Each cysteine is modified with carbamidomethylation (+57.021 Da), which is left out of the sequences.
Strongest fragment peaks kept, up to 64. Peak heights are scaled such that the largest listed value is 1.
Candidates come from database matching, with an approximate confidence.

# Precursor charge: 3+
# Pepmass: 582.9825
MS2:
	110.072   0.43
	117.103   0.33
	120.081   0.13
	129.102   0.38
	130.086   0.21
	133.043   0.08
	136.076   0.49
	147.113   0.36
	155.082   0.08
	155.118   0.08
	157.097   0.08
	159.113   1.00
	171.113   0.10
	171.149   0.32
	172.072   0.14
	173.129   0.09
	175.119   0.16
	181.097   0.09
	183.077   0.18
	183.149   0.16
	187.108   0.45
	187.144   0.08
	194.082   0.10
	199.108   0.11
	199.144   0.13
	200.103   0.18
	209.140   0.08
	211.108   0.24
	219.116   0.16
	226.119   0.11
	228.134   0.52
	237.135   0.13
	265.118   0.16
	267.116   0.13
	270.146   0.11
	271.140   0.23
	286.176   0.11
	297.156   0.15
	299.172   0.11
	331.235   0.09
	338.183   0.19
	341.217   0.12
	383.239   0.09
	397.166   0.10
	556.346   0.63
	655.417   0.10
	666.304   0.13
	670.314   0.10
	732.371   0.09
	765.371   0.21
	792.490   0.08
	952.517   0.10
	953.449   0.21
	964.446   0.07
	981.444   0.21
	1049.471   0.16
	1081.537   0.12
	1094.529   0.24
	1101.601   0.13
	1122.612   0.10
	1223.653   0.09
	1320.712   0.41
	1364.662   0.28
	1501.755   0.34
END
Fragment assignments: 147.113 y1 +K; 331.235 y3 +AL; 556.346 y5 +PQ; 655.417 y6 +V; 1122.612 y10; 1223.653 y11 +T; 1320.712 y12 +P; 228.134 b2 +VQ; 299.172 b3 +A; 129.102 y1-H2O; 130.086 y1-NH3; 211.108 b2-NH3; 270.146 internal PTA; 297.156 internal AQP; 397.166 internal VCH; 666.304 internal PTAVCH; 110.072 H immonium; 133.043 C(cam) immonium
Peptide candidates:
- VQAQPTAVCHVPQALK | 99%
Formula: C76H127N23O22S; Matched intensity: 34%; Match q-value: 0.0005; Neutral mass: 1745.926 Da; Order not fixed by the main ion series: V1-Q2, A7-H10, P12-Q13, A14-L15

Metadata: The study covers Spodoptera frugiperda and Trichoplusia ni. Experimental condition: strain: Sf21; material: cells; extract: tryptic peptides, high pH reversed-phase prefractionated; method: MaxQuant Andromeda peak list, HCD FTMS. The peptides result from digestion with trypsin. Where isotope peaks gave a fragment's charge, it was converted to its singly charged m/z.